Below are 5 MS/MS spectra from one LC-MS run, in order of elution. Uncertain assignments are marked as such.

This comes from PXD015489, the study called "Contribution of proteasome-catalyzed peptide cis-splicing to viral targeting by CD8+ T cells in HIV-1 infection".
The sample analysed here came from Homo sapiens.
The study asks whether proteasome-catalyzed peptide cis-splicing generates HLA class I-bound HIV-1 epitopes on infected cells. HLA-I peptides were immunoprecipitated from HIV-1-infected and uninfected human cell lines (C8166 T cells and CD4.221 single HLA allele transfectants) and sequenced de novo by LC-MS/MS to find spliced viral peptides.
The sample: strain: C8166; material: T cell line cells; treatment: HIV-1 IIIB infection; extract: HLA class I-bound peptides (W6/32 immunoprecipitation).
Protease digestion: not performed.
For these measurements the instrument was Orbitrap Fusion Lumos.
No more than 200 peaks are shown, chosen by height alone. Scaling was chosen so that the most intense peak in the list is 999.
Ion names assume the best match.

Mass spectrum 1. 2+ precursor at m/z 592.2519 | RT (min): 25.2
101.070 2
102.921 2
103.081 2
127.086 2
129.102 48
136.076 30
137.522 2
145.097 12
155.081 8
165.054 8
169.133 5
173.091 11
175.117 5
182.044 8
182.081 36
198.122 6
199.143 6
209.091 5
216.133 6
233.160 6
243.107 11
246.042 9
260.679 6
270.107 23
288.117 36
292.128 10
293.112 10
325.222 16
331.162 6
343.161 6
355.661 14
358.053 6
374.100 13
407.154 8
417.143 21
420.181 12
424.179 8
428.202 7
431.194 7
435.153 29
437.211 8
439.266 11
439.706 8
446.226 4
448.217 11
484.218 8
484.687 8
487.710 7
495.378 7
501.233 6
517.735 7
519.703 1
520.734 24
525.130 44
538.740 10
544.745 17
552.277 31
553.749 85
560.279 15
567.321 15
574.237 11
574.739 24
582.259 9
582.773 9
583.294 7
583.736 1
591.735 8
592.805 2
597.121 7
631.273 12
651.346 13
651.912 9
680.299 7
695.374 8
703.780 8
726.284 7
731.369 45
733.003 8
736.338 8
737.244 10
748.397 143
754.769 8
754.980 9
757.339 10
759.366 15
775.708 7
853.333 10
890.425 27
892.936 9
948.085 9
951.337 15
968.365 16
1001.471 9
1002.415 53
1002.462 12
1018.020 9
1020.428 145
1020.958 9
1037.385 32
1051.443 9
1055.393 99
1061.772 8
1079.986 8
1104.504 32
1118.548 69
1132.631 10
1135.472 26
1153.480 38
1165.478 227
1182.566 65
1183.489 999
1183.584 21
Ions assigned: no ion series assigned
Peptide call: unidentified

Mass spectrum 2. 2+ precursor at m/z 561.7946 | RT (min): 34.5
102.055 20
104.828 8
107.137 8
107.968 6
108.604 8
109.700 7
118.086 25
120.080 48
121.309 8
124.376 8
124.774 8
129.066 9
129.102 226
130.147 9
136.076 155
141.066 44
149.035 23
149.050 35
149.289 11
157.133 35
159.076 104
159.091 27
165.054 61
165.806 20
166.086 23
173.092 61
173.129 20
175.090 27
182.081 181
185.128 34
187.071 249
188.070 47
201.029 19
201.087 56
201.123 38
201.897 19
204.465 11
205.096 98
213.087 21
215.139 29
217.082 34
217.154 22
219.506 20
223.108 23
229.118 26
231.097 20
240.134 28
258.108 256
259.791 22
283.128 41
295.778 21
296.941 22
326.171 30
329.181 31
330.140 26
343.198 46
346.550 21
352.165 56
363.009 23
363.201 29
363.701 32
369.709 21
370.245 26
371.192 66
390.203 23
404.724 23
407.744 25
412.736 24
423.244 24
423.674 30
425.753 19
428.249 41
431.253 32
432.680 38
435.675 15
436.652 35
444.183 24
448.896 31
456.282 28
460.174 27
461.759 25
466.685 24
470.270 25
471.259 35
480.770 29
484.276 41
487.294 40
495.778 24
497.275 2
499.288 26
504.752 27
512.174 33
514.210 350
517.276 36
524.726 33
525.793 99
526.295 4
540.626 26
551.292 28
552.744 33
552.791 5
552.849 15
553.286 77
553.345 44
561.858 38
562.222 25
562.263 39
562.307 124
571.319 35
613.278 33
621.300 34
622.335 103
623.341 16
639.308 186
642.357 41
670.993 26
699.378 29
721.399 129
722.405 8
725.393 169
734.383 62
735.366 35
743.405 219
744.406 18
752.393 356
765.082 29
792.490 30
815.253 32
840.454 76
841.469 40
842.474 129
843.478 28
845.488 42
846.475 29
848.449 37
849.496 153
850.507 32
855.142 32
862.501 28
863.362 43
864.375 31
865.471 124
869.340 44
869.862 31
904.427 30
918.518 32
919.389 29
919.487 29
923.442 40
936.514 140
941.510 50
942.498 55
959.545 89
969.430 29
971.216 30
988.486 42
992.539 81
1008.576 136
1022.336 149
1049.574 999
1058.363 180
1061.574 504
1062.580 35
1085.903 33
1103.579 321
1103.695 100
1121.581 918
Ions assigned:
182.08,y1+ +Y
283.13,y2+ +T
639.31,y5+ +KNN
752.39,y6+ +L
865.47,y7+ +L
936.51,y8+ +A
187.07,b2+ +GE
258.11,b3+ +A
371.19,b4+ +L
484.28,b5+ +L
840.45,b8+ +KNN
941.51,b9+ +T
471.26,b9++
621.30,y5-H2O+
734.38,y6-H2O+
735.37,y6-NH3+
848.45,y7-NH3+
919.49,y8-NH3+
159.08,a2+
343.20,a4+
456.28,a5+
552.79,precursor-H2O++
330.14,int NNT
470.27,int LKNN
102.06,E immonium
136.08,Y immonium
Peptide call: GEALLKNNTY (confidence 95%)

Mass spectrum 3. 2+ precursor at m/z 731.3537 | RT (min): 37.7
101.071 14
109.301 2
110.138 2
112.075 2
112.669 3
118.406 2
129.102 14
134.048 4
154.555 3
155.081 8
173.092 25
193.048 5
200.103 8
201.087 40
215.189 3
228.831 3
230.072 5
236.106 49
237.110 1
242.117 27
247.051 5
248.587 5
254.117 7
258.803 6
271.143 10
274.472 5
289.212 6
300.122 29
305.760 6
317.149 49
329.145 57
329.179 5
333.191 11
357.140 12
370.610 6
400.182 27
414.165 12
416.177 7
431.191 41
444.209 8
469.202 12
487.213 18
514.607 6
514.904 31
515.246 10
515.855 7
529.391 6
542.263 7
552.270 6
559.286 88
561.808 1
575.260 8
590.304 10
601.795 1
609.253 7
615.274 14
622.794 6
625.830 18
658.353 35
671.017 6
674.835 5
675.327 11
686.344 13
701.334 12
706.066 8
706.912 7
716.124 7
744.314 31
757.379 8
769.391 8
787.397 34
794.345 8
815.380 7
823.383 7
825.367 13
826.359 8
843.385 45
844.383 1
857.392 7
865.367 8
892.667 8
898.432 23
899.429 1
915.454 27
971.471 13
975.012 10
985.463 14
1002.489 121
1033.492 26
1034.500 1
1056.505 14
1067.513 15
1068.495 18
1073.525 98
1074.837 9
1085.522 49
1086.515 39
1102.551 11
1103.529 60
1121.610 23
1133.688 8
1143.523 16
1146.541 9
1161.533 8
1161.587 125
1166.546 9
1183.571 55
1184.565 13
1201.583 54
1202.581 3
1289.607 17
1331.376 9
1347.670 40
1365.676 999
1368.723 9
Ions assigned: no ion series assigned
Peptide call: no confident match

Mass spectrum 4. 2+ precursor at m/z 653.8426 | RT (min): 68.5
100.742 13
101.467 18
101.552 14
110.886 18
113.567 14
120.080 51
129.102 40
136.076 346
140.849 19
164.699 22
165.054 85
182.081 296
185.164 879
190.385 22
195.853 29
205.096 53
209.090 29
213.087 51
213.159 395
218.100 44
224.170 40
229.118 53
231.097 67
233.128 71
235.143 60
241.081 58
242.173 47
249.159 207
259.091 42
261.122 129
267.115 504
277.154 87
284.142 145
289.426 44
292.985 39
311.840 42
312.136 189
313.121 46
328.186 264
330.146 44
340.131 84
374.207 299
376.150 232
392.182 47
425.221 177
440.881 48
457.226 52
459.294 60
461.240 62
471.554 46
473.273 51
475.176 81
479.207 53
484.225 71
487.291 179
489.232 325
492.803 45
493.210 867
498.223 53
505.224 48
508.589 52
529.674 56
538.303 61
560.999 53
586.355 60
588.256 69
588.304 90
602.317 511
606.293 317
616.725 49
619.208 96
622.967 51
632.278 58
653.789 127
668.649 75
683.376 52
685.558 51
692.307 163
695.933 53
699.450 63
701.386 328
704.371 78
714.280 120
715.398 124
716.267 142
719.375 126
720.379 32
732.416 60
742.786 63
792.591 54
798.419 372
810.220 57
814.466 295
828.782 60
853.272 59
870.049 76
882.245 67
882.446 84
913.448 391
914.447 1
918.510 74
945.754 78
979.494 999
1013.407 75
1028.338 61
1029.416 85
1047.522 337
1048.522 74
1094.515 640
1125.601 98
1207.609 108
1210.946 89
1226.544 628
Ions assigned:
493.21,y5+
606.29,y6+ +L
1094.52,y10+
1207.61,y11+ +L
213.16,b2+ +VL
473.27,b4+ +LM[+15.9949]
586.36,b5+ +L
701.39,b6+ +D
814.47,b7+ +L
683.38,b6-H2O+
185.16,a2+
374.21,int LLM[+15.9949]
376.15,int M[+15.9949]LD
487.29,int LLM[+15.9949]L
489.23,int LM[+15.9949]LD
Peptide call: VLLM[+15.9949]LDLCAVSN (confidence 50%)

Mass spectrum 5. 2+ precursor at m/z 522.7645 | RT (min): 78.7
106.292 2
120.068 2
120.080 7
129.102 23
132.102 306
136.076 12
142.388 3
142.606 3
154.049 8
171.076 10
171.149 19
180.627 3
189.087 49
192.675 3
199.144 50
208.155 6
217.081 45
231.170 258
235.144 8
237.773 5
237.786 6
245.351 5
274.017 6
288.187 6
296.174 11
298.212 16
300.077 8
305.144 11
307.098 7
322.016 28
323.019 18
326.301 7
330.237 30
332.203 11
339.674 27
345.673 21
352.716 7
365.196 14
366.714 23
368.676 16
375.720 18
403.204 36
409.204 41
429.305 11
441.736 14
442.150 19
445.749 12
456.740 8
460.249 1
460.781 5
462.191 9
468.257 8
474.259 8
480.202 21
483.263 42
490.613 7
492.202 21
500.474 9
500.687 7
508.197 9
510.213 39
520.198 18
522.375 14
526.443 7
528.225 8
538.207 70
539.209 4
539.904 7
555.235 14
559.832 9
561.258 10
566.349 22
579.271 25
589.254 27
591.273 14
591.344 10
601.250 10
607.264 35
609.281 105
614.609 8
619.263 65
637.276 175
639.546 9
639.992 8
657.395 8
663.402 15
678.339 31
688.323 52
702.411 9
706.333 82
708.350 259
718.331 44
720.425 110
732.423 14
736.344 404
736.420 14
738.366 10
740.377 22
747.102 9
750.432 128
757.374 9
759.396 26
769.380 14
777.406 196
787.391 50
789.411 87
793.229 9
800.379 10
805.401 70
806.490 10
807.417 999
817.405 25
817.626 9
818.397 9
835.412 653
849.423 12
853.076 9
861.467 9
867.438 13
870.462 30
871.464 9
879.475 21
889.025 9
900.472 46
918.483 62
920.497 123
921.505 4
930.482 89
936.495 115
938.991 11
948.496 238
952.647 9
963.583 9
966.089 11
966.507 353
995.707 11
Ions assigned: no ion series assigned
Peptide call: none found